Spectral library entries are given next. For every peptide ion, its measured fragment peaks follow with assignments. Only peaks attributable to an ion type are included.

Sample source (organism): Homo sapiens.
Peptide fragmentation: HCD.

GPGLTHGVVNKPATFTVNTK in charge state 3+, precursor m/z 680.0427
    1228.677: 8 b13
    1060.587: 31 b11
    978.526: 100 y9
    960.520: 10 y9-H2O
    932.498: 33 b10
    881.470: 18 y8
    857.461: 22 y16^2
    830.439: 6 b17-NH3^2
    818.457: 29 b9
    810.439: 33 y7
    806.936: 19 y15^2
    738.913: 13 b15^2
    738.422: 7 y14^2
    719.378: 33 b8
    709.384: 16 y6
    674.369: 27 parent-NH3^3
    674.038: 13 parent-H2O^3
    665.364: 7 b14^2
    661.367: 10 y19^3 13C
    661.036: 6 y19^3
    620.313: 7 b7
    579.323: 8 b12^2
    562.319: 9 y5
    489.765: 56 y9^2
    481.245: 9 y9-NH3^2
    480.759: 13 y9-H2O^2
    398.237: 6 int(KPAT)
    362.204: 14 y3
    325.187: 11 b4
    297.191: 20 a4
    249.122: 6 int(TF)
    248.161: 12 y2
    243.145: 15 int(NK)
    212.102: 12 b3
    169.096: 8 int(PA)
    147.112: 18 y1
    141.101: 6 int(PA-CO)
    129.102: 73 y1-H2O
    127.086: 17 a2
    120.080: 14 immonium F
P(correct): 99%

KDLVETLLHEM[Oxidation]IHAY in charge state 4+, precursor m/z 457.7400
    1029.475: 7 y8
    965.475: 10 y8-CH4SO
    916.396: 23 y7
    852.396: 15 y7-CH4SO
    779.332: 20 y6
    686.831: 11 y11^2
    686.372: 8 b6
    677.825: 25 y11-H2O^2
    668.359: 3 b6-H2O
    650.300: 7 y5
    622.309: 32 y10^2
    613.307: 4 y10-H2O^2
    590.813: 9 y10-CH4SO^2 13C
    590.311: 6 y10-CH4SO^2
    585.323: 15 b5
    572.287: 16 y9^2 13C
    571.786: 14 y9^2
    527.227: 11 int(LHEM[Oxidation])
    515.243: 52 y8^2
    483.246: 15 y8-CH4SO^2
    438.271: 9 b4-H2O
    390.174: 23 y3
    357.212: 100 b3
    340.188: 12 b3-NH3
    339.202: 27 b3-H2O
    328.185: 4 int(DLV)
    253.118: 20 y2
    251.150: 22 int(LH)
    244.129: 54 b2
    229.118: 8 int(DL)
    227.102: 15 b2-NH3
    226.118: 20 b2-H2O
    223.155: 7 int(LH-CO)
    215.137: 15 int(TL)
    201.123: 14 int(DL-CO)
    187.144: 28 int(TL-CO)
    182.081: 22 y1
    136.076: 17 immonium Y
    110.071: 74 immonium H
P(correct): 99%